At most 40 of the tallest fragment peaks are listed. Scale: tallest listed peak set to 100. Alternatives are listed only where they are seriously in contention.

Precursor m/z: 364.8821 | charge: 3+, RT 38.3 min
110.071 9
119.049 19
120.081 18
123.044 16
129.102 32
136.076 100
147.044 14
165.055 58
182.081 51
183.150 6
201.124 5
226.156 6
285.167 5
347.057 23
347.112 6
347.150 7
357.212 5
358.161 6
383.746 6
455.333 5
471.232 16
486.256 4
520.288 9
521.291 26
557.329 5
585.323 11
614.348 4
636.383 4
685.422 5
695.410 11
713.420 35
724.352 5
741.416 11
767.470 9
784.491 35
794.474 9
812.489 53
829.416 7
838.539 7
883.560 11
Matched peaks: 136.076: imm Y, 182.081: y1, 357.212: b6(2+), 358.161: int VEE, 455.333: b4, 486.256: int KVEE, 685.422: a6, 695.410: b6-H2O, 713.420: b6, 784.491: a7, 794.474: b7-H2O, 812.489: b7
Putative peptide: VKKVEEVVY
Conf.: firm, 99%
Runners-up: none found
Modifications: none
Molecular formula: C51H85N11O15
Calculated mass: 1091.6227 Da
Explained intensity: 47%
Cleavages seen: 4 of 8
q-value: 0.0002
Protein: Translin (TSN, Q15631)
Observed mass: 1091.624 Da

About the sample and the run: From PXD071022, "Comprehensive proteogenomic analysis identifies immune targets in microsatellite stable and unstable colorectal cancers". Biological source: Homo sapiens. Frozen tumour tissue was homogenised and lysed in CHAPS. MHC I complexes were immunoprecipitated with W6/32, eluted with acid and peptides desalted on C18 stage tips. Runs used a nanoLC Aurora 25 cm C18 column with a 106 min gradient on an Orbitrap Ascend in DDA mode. Enzyme field: none; sample not digested. The instrument in this experiment was Orbitrap Ascend.